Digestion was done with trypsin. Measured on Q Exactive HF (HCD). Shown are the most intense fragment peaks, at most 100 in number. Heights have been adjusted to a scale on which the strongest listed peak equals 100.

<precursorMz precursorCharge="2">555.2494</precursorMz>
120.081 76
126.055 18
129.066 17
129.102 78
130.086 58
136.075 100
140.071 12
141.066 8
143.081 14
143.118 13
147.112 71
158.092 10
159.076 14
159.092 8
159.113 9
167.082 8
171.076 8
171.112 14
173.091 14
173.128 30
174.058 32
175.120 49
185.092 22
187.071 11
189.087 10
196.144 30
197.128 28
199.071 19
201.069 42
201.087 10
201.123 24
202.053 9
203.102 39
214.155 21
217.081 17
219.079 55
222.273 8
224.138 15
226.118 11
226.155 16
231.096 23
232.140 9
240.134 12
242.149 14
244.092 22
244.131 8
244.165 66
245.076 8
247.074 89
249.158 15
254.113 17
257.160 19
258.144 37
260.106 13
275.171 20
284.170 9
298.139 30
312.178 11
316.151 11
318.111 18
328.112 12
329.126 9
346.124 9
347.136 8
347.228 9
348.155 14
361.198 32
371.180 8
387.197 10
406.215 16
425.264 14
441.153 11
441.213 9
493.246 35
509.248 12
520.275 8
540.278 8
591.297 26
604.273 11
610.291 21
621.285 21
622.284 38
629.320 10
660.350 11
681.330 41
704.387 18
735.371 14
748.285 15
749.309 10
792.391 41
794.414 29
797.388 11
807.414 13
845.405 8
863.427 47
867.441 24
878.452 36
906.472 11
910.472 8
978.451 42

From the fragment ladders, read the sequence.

For precursor m/z 555.2494 and charge 2+: neutral mass 1108.484 Da.

Series: y; read from: C-terminus; start: water plus a proton (19.018):
y1 147.112: +128.094 = K
y2 275.171: +128.059 = Q
y3 406.215: +131.044 = M
y4 493.246: +87.031 = S
y5 622.284: +129.038 = E
y6 735.371: +113.087 = L/I
y7 792.391: +57.020 = G
y8 863.427: +71.036 = A
y9 978.451: +115.024 = D
The gap from the last y ion to the whole peptide (MH+) is 131.04, which corresponds to M

In the b series, reading runs from the N-terminus and begins at a proton (1.007):
b2 247.074: +246.067 = a gap that fits D + M (order open)
b3 318.111: +71.037 = A

The matching peptide is MDAGLESMQK; 1108.489 Da is its calculated mass. These steps cannot tell L from I.

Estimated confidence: almost certain
Peak assignments:
129.10  y1-18
130.09  y1-17
147.11  y1
219.08  a2
242.15  internal-AGL
244.09  internal-DAG
247.07  b2
257.16  y2-18
258.14  y2-17
275.17  y2
318.11  b3
329.13  internal-SMQ-18
347.14  internal-SMQ
406.22  y3
493.25  y4
604.27  y5-18
622.28  y5
735.37  y6
792.39  y7
863.43  y8
978.45  y9